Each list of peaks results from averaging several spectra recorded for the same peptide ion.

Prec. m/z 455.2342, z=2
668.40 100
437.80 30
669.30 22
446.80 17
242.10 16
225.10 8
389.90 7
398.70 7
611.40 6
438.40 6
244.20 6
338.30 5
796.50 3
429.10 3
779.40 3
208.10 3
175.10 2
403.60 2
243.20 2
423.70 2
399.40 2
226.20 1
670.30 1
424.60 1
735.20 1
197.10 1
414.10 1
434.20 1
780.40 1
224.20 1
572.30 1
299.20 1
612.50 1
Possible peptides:
1. LQGC[+57.0215]LYR | 0.99
Modifications: carbamidomethylation on C4; Intensity explained: 66%; Backbone bonds with an ion: 5 of 6; Protein: Lipoate-protein ligase A (lplA, P32099); Residues: 298-304; Residues whose order the peaks leave open: C4-L5
Peak assignments: y1 175.10 | y2 338.30 | y4 611.40 | y5 668.40 | y6 796.50 | y6++ 398.70 | b2 242.10 | y6-NH3 779.40 | b2-NH3 225.10 | y4 13C 612.50 | y5 13C 669.30 | y6-NH3 13C 780.40

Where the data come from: The sample comes from Escherichia coli. Fragmentation was carried out by CID. Fragment masses are of low resolution, good to about 0.5 m/z.